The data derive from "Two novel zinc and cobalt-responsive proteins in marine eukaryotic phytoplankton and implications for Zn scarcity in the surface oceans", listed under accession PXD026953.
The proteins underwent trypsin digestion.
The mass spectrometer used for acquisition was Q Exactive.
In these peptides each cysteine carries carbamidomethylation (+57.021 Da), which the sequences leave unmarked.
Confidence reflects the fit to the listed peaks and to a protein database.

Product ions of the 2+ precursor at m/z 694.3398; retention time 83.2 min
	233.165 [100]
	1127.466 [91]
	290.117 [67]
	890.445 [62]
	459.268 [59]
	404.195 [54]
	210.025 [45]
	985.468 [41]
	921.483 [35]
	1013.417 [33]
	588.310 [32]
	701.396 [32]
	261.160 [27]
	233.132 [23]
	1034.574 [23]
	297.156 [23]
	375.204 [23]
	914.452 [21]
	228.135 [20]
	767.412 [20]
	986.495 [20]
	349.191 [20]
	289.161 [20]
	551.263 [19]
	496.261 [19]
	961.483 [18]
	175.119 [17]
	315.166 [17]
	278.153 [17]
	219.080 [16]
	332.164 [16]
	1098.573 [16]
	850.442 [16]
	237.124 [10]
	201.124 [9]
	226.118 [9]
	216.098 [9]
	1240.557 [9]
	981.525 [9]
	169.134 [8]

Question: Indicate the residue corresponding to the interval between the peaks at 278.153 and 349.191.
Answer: The distance between the peaks is 71.038, which fits the residue mass of alanine (A), 71.037.

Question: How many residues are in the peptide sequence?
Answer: 13 amino acid residues.

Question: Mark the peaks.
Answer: y2 +MK at 278.153; y3 +A at 349.191; y4 +F at 496.261; y7 +ASL at 767.412; y8 +M[Oxidation] at 914.452; y10 +IA at 1098.573; b3 +AAM[Oxidation] at 290.117; y3-NH3 at 332.164; y7-H2O 2+ at 375.204; y9-CH4SO at 921.483; y10-CH4SO at 1034.574; b3-CH4SO at 226.118

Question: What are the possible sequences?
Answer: AAM[Oxidation]IAM[Oxidation]ASLFAMK
Confidence in the match: 0.99
Also possible: -
Looks chimeric with: VTNLAPLEFPCK/2 at m/z 694.87, with b2 at 201.124; b3 at 315.166; y3 at 404.195; y4 at 551.263; y7 at 890.445; y8 at 961.483